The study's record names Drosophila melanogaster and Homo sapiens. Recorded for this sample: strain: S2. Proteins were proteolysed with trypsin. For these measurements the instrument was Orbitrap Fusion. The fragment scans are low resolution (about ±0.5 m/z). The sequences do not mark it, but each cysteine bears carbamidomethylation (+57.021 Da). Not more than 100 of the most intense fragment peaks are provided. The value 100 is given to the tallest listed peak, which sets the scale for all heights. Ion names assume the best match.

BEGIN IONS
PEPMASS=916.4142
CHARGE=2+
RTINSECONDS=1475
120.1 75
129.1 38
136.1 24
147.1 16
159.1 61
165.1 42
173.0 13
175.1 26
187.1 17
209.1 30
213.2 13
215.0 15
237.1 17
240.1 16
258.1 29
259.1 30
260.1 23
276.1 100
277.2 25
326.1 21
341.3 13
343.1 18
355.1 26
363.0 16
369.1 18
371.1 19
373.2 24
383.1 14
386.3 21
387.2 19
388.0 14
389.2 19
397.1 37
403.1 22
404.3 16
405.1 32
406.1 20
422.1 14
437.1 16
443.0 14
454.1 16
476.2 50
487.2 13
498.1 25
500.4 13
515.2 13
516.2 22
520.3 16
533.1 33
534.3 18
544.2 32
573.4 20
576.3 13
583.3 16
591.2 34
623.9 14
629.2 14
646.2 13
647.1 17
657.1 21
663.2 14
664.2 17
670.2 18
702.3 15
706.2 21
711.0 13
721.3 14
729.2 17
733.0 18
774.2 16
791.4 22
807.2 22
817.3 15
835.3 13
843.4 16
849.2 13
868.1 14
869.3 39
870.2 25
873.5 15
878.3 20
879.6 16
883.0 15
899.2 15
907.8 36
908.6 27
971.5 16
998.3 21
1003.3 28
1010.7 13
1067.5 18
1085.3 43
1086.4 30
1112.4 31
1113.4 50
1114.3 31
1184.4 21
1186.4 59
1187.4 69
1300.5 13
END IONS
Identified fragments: 175.1 [y1 +R] | 363.0 [y3 +GM] | 476.2 [y4 +L] | 591.2 [y5 +D] | 706.2 [y6 +D] | 869.3 [y7 +Y] | 998.3 [y8 +E] | 1085.3 [y9 +S] | 1186.4 [y10 +T] | 276.1 [b2 +FQ] | 405.1 [b3 +E] | 533.1 [b4 +Q] | 646.2 [b5 +I] | 258.1 [b2-H2O] | 259.1 [b2-NH3] | 515.2 [b4-H2O] | 629.2 [b5-NH3] | 729.2 [b6-H2O] | 817.3 [b7-NH3] | 136.1 [Imm-Y] | 870.2 [y7 isotope] | 1086.4 [y9 isotope]
Peptide call: FQEQITSEYDDLGMR
Estimated probability: 99%
Competing matches: none found
Formula: C78H118N20O29S; Intensity explained: 29%; Backbone bonds with an ion: 12 of 14; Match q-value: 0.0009; Organism: Drosophila melanogaster; Order not shown by the fragments: F1-Q2, G13-M14